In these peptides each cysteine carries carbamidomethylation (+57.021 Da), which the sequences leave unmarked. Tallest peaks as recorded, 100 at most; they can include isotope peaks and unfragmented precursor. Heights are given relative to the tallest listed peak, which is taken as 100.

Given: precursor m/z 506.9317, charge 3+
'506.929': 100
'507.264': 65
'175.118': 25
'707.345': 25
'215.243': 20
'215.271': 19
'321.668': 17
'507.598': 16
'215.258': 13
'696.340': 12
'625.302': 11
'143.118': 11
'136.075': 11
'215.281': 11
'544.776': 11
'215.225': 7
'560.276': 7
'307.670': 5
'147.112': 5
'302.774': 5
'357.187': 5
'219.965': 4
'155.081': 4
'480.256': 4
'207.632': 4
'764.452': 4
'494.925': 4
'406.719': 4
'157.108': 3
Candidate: RREAEAVFEQQR
Estimated confidence: 99%
Modified residues: none | Chemical formula: C63H103N23O21 | Share of listed intensity explained: 70% | Cleavages seen: 7 of 11
Marked peaks:
ion	m/z
y1+	175.118
y4+	560.276
y5+	707.345
b2++	157.108
b5++	321.668
b6++	357.187
b7++	406.719
b8++	480.256
b9++	544.776
b5-NH3+	625.302
b6-NH3+	696.340
parent+++	506.929
parent+++ M+1	507.264
parent+++ M+2	507.598

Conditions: Digested with trypsin. Spectra from Q Exactive.